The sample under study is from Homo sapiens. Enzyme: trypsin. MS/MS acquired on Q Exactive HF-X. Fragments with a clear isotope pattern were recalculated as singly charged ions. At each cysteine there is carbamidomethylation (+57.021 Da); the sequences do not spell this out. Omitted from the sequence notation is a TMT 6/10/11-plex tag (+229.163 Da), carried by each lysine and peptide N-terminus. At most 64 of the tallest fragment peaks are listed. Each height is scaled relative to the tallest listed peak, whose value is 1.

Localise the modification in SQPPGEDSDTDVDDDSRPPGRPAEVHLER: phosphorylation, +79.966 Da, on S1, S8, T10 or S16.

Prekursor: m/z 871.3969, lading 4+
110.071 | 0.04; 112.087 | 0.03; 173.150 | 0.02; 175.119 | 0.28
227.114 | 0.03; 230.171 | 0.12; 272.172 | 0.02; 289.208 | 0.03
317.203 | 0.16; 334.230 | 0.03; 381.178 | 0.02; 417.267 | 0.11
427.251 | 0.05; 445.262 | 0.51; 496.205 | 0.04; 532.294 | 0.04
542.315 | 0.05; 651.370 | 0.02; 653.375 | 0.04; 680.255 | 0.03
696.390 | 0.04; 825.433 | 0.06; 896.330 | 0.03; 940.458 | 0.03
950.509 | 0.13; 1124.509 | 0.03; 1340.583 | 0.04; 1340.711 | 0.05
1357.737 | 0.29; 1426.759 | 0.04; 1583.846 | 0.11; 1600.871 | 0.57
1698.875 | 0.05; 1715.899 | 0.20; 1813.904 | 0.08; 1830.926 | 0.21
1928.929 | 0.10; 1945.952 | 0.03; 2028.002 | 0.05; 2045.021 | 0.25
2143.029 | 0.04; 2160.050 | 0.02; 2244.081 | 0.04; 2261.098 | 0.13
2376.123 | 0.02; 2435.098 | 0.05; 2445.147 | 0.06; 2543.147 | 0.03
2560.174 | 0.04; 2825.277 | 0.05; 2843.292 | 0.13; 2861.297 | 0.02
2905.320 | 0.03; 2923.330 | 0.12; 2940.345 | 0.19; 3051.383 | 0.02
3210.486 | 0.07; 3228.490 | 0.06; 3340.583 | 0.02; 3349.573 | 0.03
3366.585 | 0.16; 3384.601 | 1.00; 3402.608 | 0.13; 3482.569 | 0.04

Modified at S8: SQPPGEDS(ph)DTDVDDDSRPPGRPAEVHLER. Putting the modification on S8 matches y20 at 2261.098 and y21 at 2376.123; putting it on T10 does not. Placement on S8 fits b1 at 317.203, b2 at 445.262 and b6 at 825.433; placement on S1 does not. Judged by y14 at 1600.871, y16 at 1830.926 and y18 at 2045.021, the fit is to S8 and not to S16.

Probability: 98%
Assigned peaks:
175.119 y1
653.375 y5
950.509 y8
1357.737 y12
1600.871 y14
1715.899 y15
1830.926 y16
1945.952 y17
2045.021 y18
2160.050 y19
2261.098 y20
2376.123 y21
317.203 b1
445.262 b2
542.315 b3
696.390 b5
825.433 b6
940.458 b7
1340.711 y12-NH3
1583.846 y14-NH3
1698.875 y15-NH3
1813.904 y16-NH3
1928.929 y17-NH3
2028.002 y18-NH3
2143.029 y19-NH3
2244.081 y20-NH3
2445.147 y22-H3PO4
2560.174 y23-H3PO4
2843.292 y26-H3PO4
2940.345 y27-H3PO4
427.251 b2-H2O
1124.509 b9-H3PO4
1340.583 b11-H3PO4
2435.098 b21-H3PO4
3210.486 b28-H3PO4
289.208 a1
417.267 a2
3482.569 parent
381.178 internal-PPGE
496.205 internal-PPGED
110.071 imm. H
112.087 imm. R-NH3
230.171 whole tag